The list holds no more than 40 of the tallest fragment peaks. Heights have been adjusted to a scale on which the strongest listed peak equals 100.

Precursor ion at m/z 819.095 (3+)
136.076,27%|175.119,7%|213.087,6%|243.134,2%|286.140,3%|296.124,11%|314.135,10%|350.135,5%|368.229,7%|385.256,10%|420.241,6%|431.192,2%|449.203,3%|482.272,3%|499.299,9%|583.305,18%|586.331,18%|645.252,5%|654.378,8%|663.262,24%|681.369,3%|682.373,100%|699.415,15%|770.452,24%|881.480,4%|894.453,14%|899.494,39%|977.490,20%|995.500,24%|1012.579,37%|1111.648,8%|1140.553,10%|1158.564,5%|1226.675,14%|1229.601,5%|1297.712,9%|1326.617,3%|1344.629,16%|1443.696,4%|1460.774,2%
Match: [+304.2071]-DYVPDTYADVIEALSNPIR
Probability correct: 99%
Alternatives: none
PTMs: a TMTpro tag on the N-terminus
Formula: C104[13C]7H172N24[15N]2O36
Theoretical neutral mass: 2454.2603 Da
Matched intensity: 98%
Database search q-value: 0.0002
Organism: Rattus norvegicus
Order taken from the database: P4-D5, P17-I18
Ions assigned: 682.373 [b3], 899.494 [y8], 1012.579 [y9], 136.076 [Imm-Y], 770.452 [y7], 663.262 [int PDTYAD], 995.500 [b6], 977.490 [b6-H2O], 586.331 [y5], 583.305 [b2], 1344.629 [b9], 699.415 [y6], 1226.675 [y11], 894.453 [b5], 296.124 [int PDT-H2O], 314.135 [int PDT], 1140.553 [b7-H2O], 385.256 [y3], 499.299 [y4], 1297.712 [y12], 654.378 [a3], 1111.648 [y10], 368.229 [y3-NH3], 175.119 [y1], 213.087 [int PD], 420.241 [b1], 1158.564 [b7], 1229.601 [b8], 350.135 [int YAD], 1443.696 [b10], 881.480 [y8-H2O], 286.140 [int ADV], 1326.617 [b9-H2O], 482.272 [y4-NH3], 449.203 [int YADV], 243.134 [int IE], 1460.774 [y13]

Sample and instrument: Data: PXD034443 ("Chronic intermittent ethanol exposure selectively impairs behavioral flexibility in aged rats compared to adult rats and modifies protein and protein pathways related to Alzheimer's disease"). The biological material was derived from Rattus norvegicus. Conditions of this sample: material: hippocampus; time: young adult (8 weeks old at start); tmt mix: ethanol gavage and water gavage rats; fraction: 1. The peptides result from digestion with trypsin. Mass spectrometer: Q Exactive HF.